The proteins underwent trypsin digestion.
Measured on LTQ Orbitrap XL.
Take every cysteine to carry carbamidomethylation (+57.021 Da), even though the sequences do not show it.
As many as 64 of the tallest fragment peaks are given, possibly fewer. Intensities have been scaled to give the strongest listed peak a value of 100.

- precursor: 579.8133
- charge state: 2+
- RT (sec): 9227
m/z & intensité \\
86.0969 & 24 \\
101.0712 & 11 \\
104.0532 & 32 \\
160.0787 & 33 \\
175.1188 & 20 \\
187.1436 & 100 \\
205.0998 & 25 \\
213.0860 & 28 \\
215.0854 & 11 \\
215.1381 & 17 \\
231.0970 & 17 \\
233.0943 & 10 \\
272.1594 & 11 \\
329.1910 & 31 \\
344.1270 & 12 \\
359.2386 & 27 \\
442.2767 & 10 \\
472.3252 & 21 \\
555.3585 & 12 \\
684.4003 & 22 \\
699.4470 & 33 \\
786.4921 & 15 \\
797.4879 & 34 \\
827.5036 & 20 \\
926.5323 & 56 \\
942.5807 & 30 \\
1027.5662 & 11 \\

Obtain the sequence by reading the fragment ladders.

Since the precursor at m/z 579.8133 has charge 2+, its neutral mass is 1157.612 Da.

Stepping through the y ions from the C-terminus, beginning from water plus a proton (19.018):
y1 175.1188: +156.1010 = R
y3 329.1910: +154.0722 = tentatively G + P, order unknown
y4 442.2767: +113.0857 = L/I
y5 555.3585: +113.0818 = L/I
y6 684.4003: +129.0418 = E
y7 797.4879: +113.0876 = L/I
y8 926.5323: +129.0444 = E
y9 1027.5662: +101.0339 = T
From the end of the y ladder to the whole peptide (MH+): 131.05 = M

That gives MTELELL<154.0722>R; these steps do not settle the rest. Each L may be isoleucine.

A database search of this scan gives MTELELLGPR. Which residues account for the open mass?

GP accounts for the 154.0722 gap (calc. 154.074).
Its calculated mass is 1157.611 Da, and the precursor gives 1157.612.

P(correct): 99%
Identified fragments: 86.0969 imm L/I; 104.0532 imm M; 175.1188 y1+; 205.0998 a2+; 215.0854 b2-H2O+; 233.0943 b2+; 329.1910 y3+; 344.1270 b3-H2O+; 442.2767 y4+; 555.3585 y5+; 684.4003 y6+; 797.4879 y7+; 926.5323 y8+; 1027.5662 y9+
Another precursor seems to contribute: ETVQNLIALR [z=2] - 231.0970 b2+; 359.2386 y3+; 472.3252 y4+; 699.4470 y6+; 827.5036 y7+